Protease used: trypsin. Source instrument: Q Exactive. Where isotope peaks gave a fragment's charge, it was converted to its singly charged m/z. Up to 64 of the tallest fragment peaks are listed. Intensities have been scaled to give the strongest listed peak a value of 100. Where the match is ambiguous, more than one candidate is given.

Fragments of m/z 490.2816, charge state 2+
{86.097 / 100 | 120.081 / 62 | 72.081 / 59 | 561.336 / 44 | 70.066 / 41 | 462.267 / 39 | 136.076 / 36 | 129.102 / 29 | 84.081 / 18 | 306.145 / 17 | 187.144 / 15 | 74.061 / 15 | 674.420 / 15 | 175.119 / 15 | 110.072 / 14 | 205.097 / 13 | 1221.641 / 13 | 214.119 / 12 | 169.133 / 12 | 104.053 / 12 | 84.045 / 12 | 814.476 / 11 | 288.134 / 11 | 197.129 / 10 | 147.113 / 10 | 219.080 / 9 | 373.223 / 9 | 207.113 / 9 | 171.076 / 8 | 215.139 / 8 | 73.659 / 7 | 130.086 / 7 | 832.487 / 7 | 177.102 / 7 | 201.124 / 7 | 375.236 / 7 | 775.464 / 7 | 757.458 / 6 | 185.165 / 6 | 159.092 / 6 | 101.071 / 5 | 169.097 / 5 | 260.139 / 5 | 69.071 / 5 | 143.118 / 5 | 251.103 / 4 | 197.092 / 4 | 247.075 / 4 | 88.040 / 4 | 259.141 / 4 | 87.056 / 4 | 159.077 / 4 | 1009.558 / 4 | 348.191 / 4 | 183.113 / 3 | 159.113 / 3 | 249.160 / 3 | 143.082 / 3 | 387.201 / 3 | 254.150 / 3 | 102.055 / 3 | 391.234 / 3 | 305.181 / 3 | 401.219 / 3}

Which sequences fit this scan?
FGTLVSVTR
ID confidence: 99%

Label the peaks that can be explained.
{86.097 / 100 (immonium L/I) | 120.081 / 62 (immonium F) | 72.081 / 59 (immonium V) | 561.336 / 44 (y5) | 70.066 / 41 (unassigned) | 462.267 / 39 (y4) | 136.076 / 36 (unassigned) | 129.102 / 29 (unassigned) | 84.081 / 18 (unassigned) | 306.145 / 17 (b3) | 187.144 / 15 (int TL-CO) | 74.061 / 15 (immonium T) | 674.420 / 15 (y6) | 175.119 / 15 (y1) | 110.072 / 14 (unassigned) | 205.097 / 13 (b2) | 1221.641 / 13 (unassigned) | 214.119 / 12 (unassigned) | 169.133 / 12 (unassigned) | 104.053 / 12 (unassigned) | 84.045 / 12 (unassigned) | 814.476 / 11 (y8-H2O) | 288.134 / 11 (b3-H2O) | 197.129 / 10 (int TL-H2O) | 147.113 / 10 (unassigned) | 219.080 / 9 (unassigned) | 373.223 / 9 (unassigned) | 207.113 / 9 (unassigned) | 171.076 / 8 (unassigned) | 215.139 / 8 (int TL) | 73.659 / 7 (unassigned) | 130.086 / 7 (unassigned) | 832.487 / 7 (y8) | 177.102 / 7 (a2) | 201.124 / 7 (int VT) | 375.236 / 7 (y3) | 775.464 / 7 (y7) | 757.458 / 6 (y7-H2O) | 185.165 / 6 (unassigned) | 159.092 / 6 (unassigned) | 101.071 / 5 (unassigned) | 169.097 / 5 (unassigned) | 260.139 / 5 (unassigned) | 69.071 / 5 (unassigned) | 143.118 / 5 (unassigned) | 251.103 / 4 (unassigned) | 197.092 / 4 (unassigned) | 247.075 / 4 (unassigned) | 88.040 / 4 (unassigned) | 259.141 / 4 (y2-NH3) | 87.056 / 4 (unassigned) | 159.077 / 4 (int GT) | 1009.558 / 4 (unassigned) | 348.191 / 4 (unassigned) | 183.113 / 3 (int VT-H2O) | 159.113 / 3 (unassigned) | 249.160 / 3 (unassigned) | 143.082 / 3 (unassigned) | 387.201 / 3 (unassigned) | 254.150 / 3 (unassigned) | 102.055 / 3 (unassigned) | 391.234 / 3 (unassigned) | 305.181 / 3 (unassigned) | 401.219 / 3 (b4-H2O)}

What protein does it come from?
Proteasome assembly chaperone 3 (psmg3, A7SP74), residues 45 to 53.

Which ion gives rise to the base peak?
The signal at m/z 86.097 corresponds to immonium L/I, namely the immonium ion of leucine or isoleucine.

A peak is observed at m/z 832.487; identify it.
That's y8 at m/z 832.487, in other words the last 8 residues (GTLVSVTR), charge 1+.